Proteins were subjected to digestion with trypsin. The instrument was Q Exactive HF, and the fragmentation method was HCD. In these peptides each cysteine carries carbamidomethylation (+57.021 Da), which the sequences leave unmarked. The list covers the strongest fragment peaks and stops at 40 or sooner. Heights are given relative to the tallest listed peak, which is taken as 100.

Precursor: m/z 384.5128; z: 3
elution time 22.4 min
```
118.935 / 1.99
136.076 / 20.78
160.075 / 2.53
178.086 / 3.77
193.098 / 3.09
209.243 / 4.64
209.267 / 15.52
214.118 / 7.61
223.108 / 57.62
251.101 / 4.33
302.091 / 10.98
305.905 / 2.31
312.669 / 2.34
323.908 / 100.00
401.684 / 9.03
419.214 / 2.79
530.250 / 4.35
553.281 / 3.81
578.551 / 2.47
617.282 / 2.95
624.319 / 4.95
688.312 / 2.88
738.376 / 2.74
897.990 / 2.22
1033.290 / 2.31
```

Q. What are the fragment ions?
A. 136.076 -> immonium Y, 223.108 -> a2, 251.101 -> b2, 401.684 -> y7++, 530.250 -> y4, 553.281 -> y5-CH4SO, 617.282 -> y5, 624.319 -> y6-CH4SO, 688.312 -> y6

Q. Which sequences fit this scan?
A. SYVNASHAM[+15.9949]R, 0.99

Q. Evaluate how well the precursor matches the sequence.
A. The expected m/z is 384.5136, making the error -2.1 ppm.

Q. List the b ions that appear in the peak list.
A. b2.

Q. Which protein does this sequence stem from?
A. 6-carboxy-5,6,7,8-tetrahydropterin synthase (BSQ49_04455, A0A3S6QPC4, Liquorilactobacillus hordei), residues 12 to 21.

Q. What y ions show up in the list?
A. y4, y5, y6 and y7.